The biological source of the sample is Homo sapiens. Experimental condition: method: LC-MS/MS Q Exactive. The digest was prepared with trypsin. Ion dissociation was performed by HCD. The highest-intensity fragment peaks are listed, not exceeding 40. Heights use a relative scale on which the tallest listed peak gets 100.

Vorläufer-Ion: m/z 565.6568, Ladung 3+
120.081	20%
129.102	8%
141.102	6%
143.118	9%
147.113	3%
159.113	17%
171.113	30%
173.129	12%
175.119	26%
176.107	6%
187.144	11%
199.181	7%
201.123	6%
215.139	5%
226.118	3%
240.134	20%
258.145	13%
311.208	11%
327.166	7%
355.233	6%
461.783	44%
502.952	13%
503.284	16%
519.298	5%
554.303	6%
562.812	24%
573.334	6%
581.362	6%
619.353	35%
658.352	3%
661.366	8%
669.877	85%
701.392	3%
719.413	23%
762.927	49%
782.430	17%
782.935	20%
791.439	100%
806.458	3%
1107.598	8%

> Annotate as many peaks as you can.
y_1 +R at 175.119, y_4 +IHR at 581.362, y_7²⁺ +VLE at 461.783, y_8²⁺ +D at 519.298, y_9²⁺ +S at 562.812, y_10²⁺ +I at 619.353, y_11²⁺ +T at 669.877, y_12²⁺ +V at 719.413, y_13²⁺ +S at 762.927, y_14²⁺ +G at 791.439, b_2 +IG at 171.113, b_3 +S at 258.145, y_6-NH3 at 806.458, y_9-NH3 at 1107.598, y_9-NH3²⁺ at 554.303, y_11-NH3²⁺ at 661.366, y_14-H2O²⁺ at 782.430, b_3-H2O at 240.134, a_2 at 143.118, internal VT-CO at 173.129, internal TI-CO at 187.144, internal VT at 201.123, internal TI at 215.139, y_14-H2O²⁺+i at 782.935

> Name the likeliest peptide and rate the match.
{"IGSVTISDVLEIHRR": "99%"}

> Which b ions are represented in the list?
b2 and b3.

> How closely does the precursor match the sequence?
Expected m/z 565.6564; deviation +0.6 ppm.

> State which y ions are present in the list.
y1, y4, y7, y8, y9, y10, y11, y12, y13 and y14.